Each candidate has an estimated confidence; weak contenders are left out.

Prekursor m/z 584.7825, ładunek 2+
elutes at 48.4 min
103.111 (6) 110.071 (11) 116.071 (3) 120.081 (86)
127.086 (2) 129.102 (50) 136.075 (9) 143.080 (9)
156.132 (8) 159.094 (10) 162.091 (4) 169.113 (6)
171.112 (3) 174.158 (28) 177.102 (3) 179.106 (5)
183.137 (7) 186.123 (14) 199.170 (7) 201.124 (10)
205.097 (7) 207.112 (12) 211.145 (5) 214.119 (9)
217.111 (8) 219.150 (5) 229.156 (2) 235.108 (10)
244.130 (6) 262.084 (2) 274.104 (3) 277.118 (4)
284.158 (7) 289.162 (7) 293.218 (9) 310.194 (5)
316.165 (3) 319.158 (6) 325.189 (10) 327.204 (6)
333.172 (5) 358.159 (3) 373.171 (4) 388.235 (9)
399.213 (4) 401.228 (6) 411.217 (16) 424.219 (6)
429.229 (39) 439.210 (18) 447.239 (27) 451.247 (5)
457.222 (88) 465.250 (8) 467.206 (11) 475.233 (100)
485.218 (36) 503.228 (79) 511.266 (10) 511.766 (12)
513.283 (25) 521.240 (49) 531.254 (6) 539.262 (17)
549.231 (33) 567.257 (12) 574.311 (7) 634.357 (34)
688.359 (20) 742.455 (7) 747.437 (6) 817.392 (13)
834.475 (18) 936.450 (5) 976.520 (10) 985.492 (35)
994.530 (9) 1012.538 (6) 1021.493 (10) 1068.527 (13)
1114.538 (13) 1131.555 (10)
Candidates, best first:
1) FGFENWVGGR, probable
Elemental formula: C55H73N15O14; Bonds covered: 7 of 9; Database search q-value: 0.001; Observed mass: 1167.550 Da; Peptide ends: one end was not made by the enzyme; Order taken from the database: G8-R10
Annotation:
120.081 immonium F
159.094 immonium W
177.102 a2
205.097 b2
289.162 y3
388.235 y4
574.311 y5
688.359 y6
817.392 y7
1021.493 y9

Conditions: The proteins had been digested by trypsin.